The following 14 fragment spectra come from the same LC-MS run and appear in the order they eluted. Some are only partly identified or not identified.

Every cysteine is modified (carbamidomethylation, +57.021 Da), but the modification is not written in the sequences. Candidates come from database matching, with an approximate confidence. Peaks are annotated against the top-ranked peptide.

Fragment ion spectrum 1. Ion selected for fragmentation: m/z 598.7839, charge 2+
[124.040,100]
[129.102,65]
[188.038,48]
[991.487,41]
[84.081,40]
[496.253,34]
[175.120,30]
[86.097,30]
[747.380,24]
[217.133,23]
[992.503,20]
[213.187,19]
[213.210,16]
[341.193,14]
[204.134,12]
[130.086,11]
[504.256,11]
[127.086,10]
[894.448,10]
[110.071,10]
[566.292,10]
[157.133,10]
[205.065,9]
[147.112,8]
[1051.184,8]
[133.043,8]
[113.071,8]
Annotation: 147.112 is y1, 204.134 is y2, 341.193 is y3, 504.256 is y4, 747.380 is y6, 894.448 is y7, 496.253 is y8^2, 205.065 is b2, 129.102 is y1-18, 130.086 is y1-17, 84.081 is imm. K-17, 110.071 is imm. H
Rank 1: GM[Oxidation]PFKDYHGK via the M+1 peak
Chance of being right: 0.99
Molecular formula: C54H78N14O15S
Monoisotopic mass: 1194.5492 Da
Backbone bonds with an ion: 7 of 9
Organism: Dreissena polymorpha
Measured neutral mass: 1195.553 Da (M+1 peak)

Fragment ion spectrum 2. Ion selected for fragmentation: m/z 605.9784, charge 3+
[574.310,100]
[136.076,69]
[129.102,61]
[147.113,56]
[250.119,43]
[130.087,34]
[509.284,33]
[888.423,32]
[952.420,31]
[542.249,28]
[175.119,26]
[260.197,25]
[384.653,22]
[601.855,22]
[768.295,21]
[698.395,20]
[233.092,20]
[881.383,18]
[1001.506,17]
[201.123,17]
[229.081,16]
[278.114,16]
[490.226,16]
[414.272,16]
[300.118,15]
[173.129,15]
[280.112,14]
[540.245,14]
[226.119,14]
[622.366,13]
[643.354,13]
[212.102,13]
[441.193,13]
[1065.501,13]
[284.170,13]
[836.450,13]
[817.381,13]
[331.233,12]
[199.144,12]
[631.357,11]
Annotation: 147.113 is y1, 284.170 is y2, 509.284 is y4, 622.366 is y5, 836.450 is y7, 278.114 is b2, 129.102 is y1-18, 130.087 is y1-17, 250.119 is a2, 136.076 is imm. Y
Rank 1: NYYNPAQKVDIPQHK via the M+1 peak
Chance of being right: 0.85
Molecular formula: C82H123N23O24
Monoisotopic mass: 1813.9111 Da
Backbone bonds with an ion: 6 of 14
Organism: Dreissena polymorpha
Measured neutral mass: 1814.913 Da (M+1 peak)

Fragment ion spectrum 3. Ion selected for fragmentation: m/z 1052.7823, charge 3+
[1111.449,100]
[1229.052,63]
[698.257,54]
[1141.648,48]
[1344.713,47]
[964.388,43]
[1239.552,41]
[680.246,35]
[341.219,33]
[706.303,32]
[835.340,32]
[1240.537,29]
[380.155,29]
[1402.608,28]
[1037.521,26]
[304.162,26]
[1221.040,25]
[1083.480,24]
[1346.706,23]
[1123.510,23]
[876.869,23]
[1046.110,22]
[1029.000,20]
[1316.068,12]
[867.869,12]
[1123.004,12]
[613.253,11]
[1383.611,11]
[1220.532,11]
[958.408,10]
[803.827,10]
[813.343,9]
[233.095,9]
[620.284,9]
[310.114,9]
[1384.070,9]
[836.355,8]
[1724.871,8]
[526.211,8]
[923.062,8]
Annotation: 304.162 is y2, 706.303 is y6, 835.340 is y7, 964.388 is y8, 1111.449 is y9, 1239.552 is y10, 620.284 is y10^2, 1402.608 is y11, 1123.004 is y18^2, 1229.052 is y20^2, 1383.611 is y23^2, 813.343 is b14^2, 1220.532 is y20-17^2, 310.114 is internal-HGD, 1123.510 is y18^2+i, 1221.040 is y20-17^2+i
Rank 1: EM[Oxidation]LHGDPDREDVTNQYKFEEGSEEER via the M+1 peak
Chance of being right: 0.85
Molecular formula: C130H195N37O53S
Monoisotopic mass: 3154.3422 Da
Backbone bonds with an ion: 11 of 25
Measured neutral mass: 3155.325 Da (M+1 peak)

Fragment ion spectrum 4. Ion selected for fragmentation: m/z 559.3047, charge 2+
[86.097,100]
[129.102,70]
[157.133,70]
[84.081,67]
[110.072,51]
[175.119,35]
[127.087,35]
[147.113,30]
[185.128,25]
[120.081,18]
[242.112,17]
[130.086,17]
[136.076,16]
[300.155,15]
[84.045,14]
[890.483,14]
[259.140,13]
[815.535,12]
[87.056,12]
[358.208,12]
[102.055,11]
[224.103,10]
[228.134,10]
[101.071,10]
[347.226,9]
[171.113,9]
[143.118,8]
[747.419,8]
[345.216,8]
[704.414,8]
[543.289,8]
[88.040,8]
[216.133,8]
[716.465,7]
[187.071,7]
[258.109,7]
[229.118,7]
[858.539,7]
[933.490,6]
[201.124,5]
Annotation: 147.113 is y1, 747.419 is y6, 933.490 is y8, 185.128 is b2, 300.155 is b3, 129.102 is y1-18, 130.086 is y1-17, 157.133 is a2, 258.109 is internal-DAA, 84.045 is imm. Q-17, 84.081 is imm. K-17, 86.097 is imm. L/I, 88.040 is imm. D, 101.071 is imm. Q
Rank 1: ALDAAMK[Carbamyl]QVK
Chance of being right: 0.40
Measured neutral mass: 1116.595 Da

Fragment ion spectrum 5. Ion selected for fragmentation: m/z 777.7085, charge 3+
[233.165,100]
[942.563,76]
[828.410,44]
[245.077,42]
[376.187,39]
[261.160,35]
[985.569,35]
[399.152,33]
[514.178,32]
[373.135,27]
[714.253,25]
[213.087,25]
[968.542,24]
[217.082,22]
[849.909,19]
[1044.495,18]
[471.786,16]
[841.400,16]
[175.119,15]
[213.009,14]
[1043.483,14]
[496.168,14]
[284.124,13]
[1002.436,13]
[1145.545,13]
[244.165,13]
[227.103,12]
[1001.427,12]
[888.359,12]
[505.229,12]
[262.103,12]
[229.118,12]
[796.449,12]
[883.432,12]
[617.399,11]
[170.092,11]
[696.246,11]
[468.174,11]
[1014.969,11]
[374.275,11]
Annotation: none made
Rank 1: unassigned
Measured neutral mass: 2330.104 Da

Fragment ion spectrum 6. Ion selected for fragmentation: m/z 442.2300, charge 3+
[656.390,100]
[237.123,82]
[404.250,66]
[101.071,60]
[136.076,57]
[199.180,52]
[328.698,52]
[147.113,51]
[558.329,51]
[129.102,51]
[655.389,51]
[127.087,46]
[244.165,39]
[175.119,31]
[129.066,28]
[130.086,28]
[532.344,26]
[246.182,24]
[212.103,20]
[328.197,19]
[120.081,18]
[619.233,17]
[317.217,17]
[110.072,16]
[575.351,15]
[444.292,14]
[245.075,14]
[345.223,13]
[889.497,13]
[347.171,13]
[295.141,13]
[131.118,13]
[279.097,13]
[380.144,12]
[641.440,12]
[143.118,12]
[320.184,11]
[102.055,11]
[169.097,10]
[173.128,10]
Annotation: 147.113 is y1, 246.182 is y2, 317.217 is y3, 404.250 is y4, 575.351 is y5, 129.066 is b2, 129.102 is y1-18, 130.086 is y1-17, 558.329 is y5-17, 212.103 is b3-18, 619.233 is b6-18, 101.071 is a2, 380.144 is internal-TYD, 102.055 is imm. E, 136.076 is imm. Y
Rank 1: GATYDEIK[Carbamyl]SAVK
Chance of being right: 0.90
Molecular formula: C57H93N15O21
Monoisotopic mass: 1323.6670 Da
Backbone bonds with an ion: 6 of 11
Organism: Dreissena polymorpha
Measured neutral mass: 1323.668 Da

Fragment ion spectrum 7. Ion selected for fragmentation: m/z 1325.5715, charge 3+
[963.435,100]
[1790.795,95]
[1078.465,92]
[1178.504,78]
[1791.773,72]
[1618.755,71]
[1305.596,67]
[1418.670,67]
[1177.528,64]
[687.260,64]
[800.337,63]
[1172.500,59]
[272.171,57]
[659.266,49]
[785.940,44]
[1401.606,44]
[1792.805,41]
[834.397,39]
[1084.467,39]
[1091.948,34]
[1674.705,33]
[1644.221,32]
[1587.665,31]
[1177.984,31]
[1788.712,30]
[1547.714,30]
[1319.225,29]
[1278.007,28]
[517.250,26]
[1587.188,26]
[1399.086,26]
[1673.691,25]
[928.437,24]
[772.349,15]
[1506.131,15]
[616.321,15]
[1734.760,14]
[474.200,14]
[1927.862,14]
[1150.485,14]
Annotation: 272.171 is y2, 517.250 is y4, 616.321 is y5, 834.397 is y7, 963.435 is y8, 1078.465 is y9, 1177.528 is y10, 1305.596 is y11, 1418.670 is y12, 1547.714 is y13, 1618.755 is y14, 1790.795 is y16, 1927.862 is y17, 1150.485 is y20^2, 1587.188 is y27^2, 687.260 is b6, 800.337 is b7, 928.437 is b8, 1172.500 is b10, 1673.691 is b14, 1788.712 is b15, 1091.948 is b18^2, 1177.984 is b20^2, 1278.007 is b22^2, 1084.467 is y19-17^2, 659.266 is a6, 772.349 is a7, 1319.225 is prec-17^3, 1674.705 is b14+i
Rank 1: AMESMHLKEDKEEDDQEHGDAELQVDESMVNMPR via the M+2 peak
Chance of being right: 0.98
Molecular formula: C160H254N46O64S4
Monoisotopic mass: 3971.6918 Da
Backbone bonds with an ion: 19 of 33
Organism: Dreissena polymorpha
Measured neutral mass: 3973.693 Da (M+2 peak)

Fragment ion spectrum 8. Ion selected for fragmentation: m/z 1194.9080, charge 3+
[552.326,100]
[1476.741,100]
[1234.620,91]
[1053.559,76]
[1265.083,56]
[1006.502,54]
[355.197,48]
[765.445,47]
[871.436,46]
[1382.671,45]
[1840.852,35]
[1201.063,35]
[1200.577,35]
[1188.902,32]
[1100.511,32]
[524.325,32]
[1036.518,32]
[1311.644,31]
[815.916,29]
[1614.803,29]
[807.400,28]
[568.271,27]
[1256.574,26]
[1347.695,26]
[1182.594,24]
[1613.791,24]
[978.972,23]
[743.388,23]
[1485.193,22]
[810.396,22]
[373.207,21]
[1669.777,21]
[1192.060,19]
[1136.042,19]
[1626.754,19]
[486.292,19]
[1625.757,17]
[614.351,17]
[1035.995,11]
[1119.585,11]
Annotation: 373.207 is y3, 486.292 is y4, 614.351 is y5, 743.388 is y6, 1053.559 is y9, 1182.594 is y10, 1311.644 is y11, 1382.671 is y12, 1625.757 is y14, 1840.852 is y16, 552.326 is b5, 1006.502 is b9, 1119.585 is b10, 1234.620 is b11, 1347.695 is b12, 1476.741 is b13, 1613.791 is b14, 807.400 is b14^2, 871.436 is b15^2, 978.972 is b17^2, 1035.995 is b18^2, 1100.511 is b19^2, 1136.042 is b20^2, 1200.577 is b21^2, 1265.083 is b22^2, 1669.777 is b29^2, 355.197 is y3-18, 1036.518 is y9-17, 1192.060 is b21-17^2, 1256.574 is b22-17^2, 1188.902 is prec-17^3, 568.271 is internal-PQNDL, 1614.803 is b14+i, 1626.754 is y14+i
Rank 1: RAPQVPQNDLDLEHQSQNEAEEPNVEQIEPK via the M+1 peak
Chance of being right: 0.99
Molecular formula: C150H237N45O57
Monoisotopic mass: 3580.7030 Da
Backbone bonds with an ion: 19 of 30
Organism: Dreissena polymorpha
Measured neutral mass: 3581.702 Da (M+1 peak)

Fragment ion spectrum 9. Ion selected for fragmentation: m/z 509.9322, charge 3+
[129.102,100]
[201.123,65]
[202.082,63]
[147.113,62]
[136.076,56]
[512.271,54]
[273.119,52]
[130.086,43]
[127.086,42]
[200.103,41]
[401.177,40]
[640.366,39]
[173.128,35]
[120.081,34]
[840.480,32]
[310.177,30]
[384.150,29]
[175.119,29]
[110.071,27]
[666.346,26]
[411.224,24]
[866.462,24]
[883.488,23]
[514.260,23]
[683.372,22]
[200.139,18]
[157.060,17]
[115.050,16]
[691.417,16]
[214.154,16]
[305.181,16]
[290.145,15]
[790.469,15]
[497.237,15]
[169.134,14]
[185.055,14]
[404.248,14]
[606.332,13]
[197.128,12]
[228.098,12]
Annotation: 147.113 is y1, 310.177 is y2, 411.224 is y3, 512.271 is y4, 683.372 is y5, 883.488 is y7, 202.082 is b2, 273.119 is b3, 401.177 is b4, 514.260 is b5, 129.102 is y1-18, 130.086 is y1-17, 666.346 is y5-17, 866.462 is y7-17, 185.055 is b2-17, 384.150 is b4-17, 497.237 is b5-17, 173.128 is internal-SI-28, 200.103 is internal-AQ, 201.123 is internal-SI, 136.076 is imm. Y
Rank 1: SNAQIMSIK[Carbamyl]TTYK
Chance of being right: 0.90
Molecular formula: C65H110N18O22S
Monoisotopic mass: 1526.7763 Da
Backbone bonds with an ion: 10 of 12
Organism: Dreissena polymorpha
Measured neutral mass: 1526.775 Da

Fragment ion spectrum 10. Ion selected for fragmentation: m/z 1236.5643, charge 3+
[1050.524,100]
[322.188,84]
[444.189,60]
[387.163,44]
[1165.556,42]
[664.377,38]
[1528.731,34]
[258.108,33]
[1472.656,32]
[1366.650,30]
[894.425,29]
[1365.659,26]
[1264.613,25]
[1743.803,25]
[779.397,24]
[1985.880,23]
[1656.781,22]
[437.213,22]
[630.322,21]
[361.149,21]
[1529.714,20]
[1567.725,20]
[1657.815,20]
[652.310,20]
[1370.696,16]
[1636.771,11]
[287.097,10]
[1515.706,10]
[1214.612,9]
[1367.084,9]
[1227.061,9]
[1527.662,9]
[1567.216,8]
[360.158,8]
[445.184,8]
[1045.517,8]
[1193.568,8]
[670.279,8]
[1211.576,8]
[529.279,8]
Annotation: 322.188 is y2, 437.213 is y3, 664.377 is y5, 779.397 is y6, 894.425 is y7, 1050.524 is y9, 1165.556 is y10, 1264.613 is y11, 1365.659 is y12, 1528.731 is y13, 1656.781 is y15, 1743.803 is y16, 1472.656 is y25^2, 258.108 is b2, 387.163 is b3-18, 444.189 is b4-18, 360.158 is internal-PDF
Rank 1: EQFGISTPDFYCYLNQSGAYTVDGVDDVKDFR via the M+1 peak
Chance of being right: 0.90
Molecular formula: C165H236N40O56S
Monoisotopic mass: 3705.6570 Da
Backbone bonds with an ion: 14 of 31
Organism: Dreissena polymorpha
Measured neutral mass: 3706.671 Da (M+1 peak)

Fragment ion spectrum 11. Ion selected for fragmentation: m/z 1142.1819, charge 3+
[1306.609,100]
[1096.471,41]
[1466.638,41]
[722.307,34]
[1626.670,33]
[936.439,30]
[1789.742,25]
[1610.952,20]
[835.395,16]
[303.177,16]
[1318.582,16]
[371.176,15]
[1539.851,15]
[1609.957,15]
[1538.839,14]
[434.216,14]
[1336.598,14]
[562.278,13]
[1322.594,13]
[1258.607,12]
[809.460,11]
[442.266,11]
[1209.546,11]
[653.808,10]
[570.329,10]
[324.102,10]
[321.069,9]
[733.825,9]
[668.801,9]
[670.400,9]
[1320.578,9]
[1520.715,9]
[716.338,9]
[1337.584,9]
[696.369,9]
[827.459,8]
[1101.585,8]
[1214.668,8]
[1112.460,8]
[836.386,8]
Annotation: 303.177 is y2, 434.216 is y3, 562.278 is y4, 722.307 is y5, 835.395 is y6, 936.439 is y7, 1096.471 is y8, 1209.546 is y9, 1306.609 is y10, 653.808 is y10^2, 1466.638 is y11, 733.825 is y11^2, 1626.670 is y12, 1789.742 is y13, 442.266 is b5, 570.329 is b6, 827.459 is b9, 1336.598 is b13, 1520.715 is b15, 696.369 is b8-18, 809.460 is b9-18, 1318.582 is b13-18, 321.069 is internal-CC, 324.102 is internal-YC, 371.176 is internal-CPL
Rank 1: TLGGIQGSICM[Oxidation]DSIALYCCPLCTLCQMQR via the M+2 peak
Chance of being right: 0.99
Molecular formula: C139H232N40O46S7
Monoisotopic mass: 3421.5089 Da
Backbone bonds with an ion: 17 of 28
Organism: Dreissena polymorpha
Measured neutral mass: 3423.524 Da (M+2 peak)

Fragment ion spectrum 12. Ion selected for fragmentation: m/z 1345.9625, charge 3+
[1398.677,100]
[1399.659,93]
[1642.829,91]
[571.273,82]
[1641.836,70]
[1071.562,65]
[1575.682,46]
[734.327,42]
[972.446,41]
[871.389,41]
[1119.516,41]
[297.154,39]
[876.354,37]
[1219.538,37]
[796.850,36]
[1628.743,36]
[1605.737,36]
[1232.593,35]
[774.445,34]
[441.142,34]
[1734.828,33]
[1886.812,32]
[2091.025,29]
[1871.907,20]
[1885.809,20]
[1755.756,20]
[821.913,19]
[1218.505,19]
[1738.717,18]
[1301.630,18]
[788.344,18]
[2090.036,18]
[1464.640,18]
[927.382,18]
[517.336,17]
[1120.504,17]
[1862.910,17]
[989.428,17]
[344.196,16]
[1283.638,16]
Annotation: 571.273 is y5, 871.389 is y7, 972.446 is y8, 1119.516 is y9, 1232.593 is y10, 1641.836 is y14, 1871.907 is y16, 796.850 is b13^2, 1755.756 is b14, 927.382 is b8-17, 1218.505 is b10-17, 1575.682 is b13-17, 788.344 is b13-17^2, 1738.717 is b14-17, 1885.809 is b15-17, 297.154 is internal-PAQ, 1642.829 is y14+i, 1886.812 is b15-17+i
Rank 1: QATTEEFHYQLDEYFFLTEPAQLIFTHYPDDPK via the M+2 peak
Chance of being right: 0.35
Alternatives: QATTEEFHYQLDEYFFLTEPAQ[Deamidated]LIFTHYPDDPK via the M+1 peak (0.35); QATTEEFHYQ[Deamidated]LDEYFFLTEPAQLIFTHYPDDPK via the M+1 peak (0.10); Q[Deamidated]ATTEEFHYQLDEYFFLTEPAQLIFTHYPDDPK via the M+1 peak (0.05)
Deamidation and a 13C precursor both add about 1 Da.
Organism: Dreissena polymorpha
Measured neutral mass: 4034.866 Da (M+2 peak)

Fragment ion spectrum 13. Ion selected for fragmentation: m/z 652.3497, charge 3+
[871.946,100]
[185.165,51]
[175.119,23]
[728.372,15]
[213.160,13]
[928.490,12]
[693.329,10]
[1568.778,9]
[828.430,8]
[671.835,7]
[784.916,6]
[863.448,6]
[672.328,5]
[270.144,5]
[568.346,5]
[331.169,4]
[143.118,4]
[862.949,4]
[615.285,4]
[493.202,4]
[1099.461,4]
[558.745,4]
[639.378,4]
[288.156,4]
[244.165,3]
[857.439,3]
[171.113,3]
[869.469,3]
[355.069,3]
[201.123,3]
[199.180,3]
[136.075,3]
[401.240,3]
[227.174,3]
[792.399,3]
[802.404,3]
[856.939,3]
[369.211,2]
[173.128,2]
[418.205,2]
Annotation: none made
Rank 1: unassigned
Measured neutral mass: 1954.027 Da

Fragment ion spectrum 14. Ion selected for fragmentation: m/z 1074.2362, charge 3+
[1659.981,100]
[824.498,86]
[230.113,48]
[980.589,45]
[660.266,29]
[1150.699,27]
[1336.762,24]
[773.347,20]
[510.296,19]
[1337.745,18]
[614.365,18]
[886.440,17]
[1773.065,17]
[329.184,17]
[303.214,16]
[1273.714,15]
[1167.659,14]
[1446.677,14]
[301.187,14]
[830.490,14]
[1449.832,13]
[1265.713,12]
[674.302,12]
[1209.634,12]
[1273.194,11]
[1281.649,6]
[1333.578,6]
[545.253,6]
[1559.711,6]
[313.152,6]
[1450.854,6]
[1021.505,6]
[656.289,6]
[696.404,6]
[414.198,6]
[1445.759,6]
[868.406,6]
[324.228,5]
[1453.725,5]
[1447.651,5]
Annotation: 303.214 is y2, 614.365 is y5, 824.498 is y7, 980.589 is y9, 1150.699 is y11, 1265.713 is y12, 1336.762 is y13, 1449.832 is y14, 1659.981 is y16, 830.490 is y16^2, 1773.065 is y17, 1273.194 is y24^2, 1337.745 is y25^2, 1445.759 is y27^2, 230.113 is b3, 329.184 is b4, 545.253 is b6, 674.302 is b7, 1333.578 is b13, 1559.711 is b15, 656.289 is b7-18, 301.187 is a4, 324.228 is internal-IIP, 414.198 is internal-PTSQ, 510.296 is internal-PIIAD, 660.266 is internal-PTSQMD
Rank 1: TGAVTDEPTSQMDIIPIIADAVGVPLPVDRK via the M+2 peak
Chance of being right: 0.98
Molecular formula: C141H236N36O47S
Monoisotopic mass: 3217.6904 Da
Backbone bonds with an ion: 15 of 30
Measured neutral mass: 3219.687 Da (M+2 peak)

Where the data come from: Sample species: Dreissena polymorpha. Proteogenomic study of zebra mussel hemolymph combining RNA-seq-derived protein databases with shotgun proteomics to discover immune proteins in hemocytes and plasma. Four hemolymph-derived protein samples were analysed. Proteolytic enzyme: trypsin. Spectrometer: Q Exactive.